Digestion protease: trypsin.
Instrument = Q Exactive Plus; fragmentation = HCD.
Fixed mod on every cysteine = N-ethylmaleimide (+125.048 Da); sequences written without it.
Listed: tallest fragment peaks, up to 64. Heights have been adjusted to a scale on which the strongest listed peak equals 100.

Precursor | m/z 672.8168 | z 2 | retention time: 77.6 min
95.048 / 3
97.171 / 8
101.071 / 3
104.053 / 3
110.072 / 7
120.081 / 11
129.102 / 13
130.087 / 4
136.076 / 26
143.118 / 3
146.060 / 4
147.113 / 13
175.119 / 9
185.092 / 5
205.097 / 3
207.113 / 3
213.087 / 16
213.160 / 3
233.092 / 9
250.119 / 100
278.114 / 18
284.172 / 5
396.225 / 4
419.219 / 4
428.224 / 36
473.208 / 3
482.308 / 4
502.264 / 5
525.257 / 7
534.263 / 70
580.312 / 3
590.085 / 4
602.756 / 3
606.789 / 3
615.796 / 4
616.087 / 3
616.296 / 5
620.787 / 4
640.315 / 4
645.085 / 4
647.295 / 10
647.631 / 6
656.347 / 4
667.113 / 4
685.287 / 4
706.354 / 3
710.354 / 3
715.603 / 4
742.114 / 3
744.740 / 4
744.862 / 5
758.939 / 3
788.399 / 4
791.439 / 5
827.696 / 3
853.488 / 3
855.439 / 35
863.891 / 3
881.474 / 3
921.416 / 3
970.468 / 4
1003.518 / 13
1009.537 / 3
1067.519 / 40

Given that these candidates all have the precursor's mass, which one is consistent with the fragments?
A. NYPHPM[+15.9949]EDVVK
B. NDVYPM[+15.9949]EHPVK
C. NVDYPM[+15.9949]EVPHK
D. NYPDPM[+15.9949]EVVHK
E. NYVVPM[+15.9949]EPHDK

D: NYPDPM[+15.9949]EVVHK. b and y ion matches: 6 for A, 2 for B, 3 for C, 10 for D and 5 for E.

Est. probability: 99%
Explained peaks: 147.113 y1, 284.172 y2, 482.308 y4, 855.439 y7, 428.224 y7++, 970.468 y8, 1067.519 y9, 534.263 y9++, 615.796 y10++, 278.114 b2, 129.102 y1-H2O, 130.087 y1-NH3, 791.439 y7-CH4SO, 396.225 y7-CH4SO++, 419.219 y7-H2O++, 1003.518 y9-CH4SO, 502.264 y9-CH4SO++, 525.257 y9-H2O++, 606.789 y10-H2O++, 250.119 a2, 185.092 PD-CO internal, 213.087 PD internal, 473.208 PM[+15.9949]EV internal, 685.287 PDPM[+15.9949]EV internal, 104.053 Imm-M, 110.072 Imm-H, 136.076 Imm-Y, 616.296 y10++ iso1